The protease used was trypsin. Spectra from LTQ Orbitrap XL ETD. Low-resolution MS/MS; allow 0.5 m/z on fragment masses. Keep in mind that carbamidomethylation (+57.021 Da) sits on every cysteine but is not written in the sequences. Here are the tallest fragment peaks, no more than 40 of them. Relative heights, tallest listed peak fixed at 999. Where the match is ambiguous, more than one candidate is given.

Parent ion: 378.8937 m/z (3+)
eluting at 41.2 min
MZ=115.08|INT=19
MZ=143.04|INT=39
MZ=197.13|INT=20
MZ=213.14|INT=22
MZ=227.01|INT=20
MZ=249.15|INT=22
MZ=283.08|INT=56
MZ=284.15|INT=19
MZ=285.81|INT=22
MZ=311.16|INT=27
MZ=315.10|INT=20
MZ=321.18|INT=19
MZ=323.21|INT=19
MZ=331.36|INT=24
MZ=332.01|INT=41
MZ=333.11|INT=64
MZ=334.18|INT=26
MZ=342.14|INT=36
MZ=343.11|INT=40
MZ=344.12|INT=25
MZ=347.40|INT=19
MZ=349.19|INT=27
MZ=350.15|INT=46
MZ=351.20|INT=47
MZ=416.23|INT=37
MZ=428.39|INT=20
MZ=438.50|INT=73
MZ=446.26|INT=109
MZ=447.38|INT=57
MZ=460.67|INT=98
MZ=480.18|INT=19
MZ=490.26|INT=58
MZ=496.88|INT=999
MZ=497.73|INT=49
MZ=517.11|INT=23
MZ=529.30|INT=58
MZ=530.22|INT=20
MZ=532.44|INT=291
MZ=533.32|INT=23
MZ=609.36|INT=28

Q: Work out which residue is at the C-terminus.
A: That is lysine (K).

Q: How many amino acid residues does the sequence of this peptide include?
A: 10 residues.

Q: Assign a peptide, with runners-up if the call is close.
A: AAVQFKPVFK
Probability: 99%

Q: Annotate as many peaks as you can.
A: 490.26 -> y_4, 496.88 -> y_8++, 532.44 -> y_9++, 143.04 -> b_2

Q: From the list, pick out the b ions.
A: b2.